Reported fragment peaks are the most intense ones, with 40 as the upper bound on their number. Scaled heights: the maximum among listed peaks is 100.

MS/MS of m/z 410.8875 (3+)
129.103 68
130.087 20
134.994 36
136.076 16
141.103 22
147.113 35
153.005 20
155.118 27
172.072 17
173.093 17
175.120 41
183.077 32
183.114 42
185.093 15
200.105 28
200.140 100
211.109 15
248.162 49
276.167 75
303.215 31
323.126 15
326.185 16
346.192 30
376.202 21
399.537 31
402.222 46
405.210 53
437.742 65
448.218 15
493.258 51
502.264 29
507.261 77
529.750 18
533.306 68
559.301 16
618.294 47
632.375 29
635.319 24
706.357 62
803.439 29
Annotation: 175.120 y(1); 276.167 y(2); 405.210 y(3); 533.306 y(4); 632.375 y(5); 803.439 y(7); 402.222 y(7)++; 437.742 y(8)++; 502.264 y(9)++; 493.258 y(9)-H2O++; 211.109 b(2)-NH3; 200.140 a(2); 172.072 int(GN)
Peptide call: NLEAGNVKETR
Match probability: 0.99
Formula: C50H87N17O19
Monoisotopic mass: 1229.6364 Da
Error: +3.5 ppm
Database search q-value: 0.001
Organism: Homo sapiens
Neutral mass: 1229.641 Da
Termini: one end was not made by the enzyme

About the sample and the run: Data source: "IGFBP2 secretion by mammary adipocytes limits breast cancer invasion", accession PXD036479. This one is from Homo sapiens. Experimental condition: material: conditioned medium; extract: GFP-trap immunoprecipitation after DTBP cross-linking. The proteins underwent trypsin digestion. Setup: Q Exactive HF, HCD.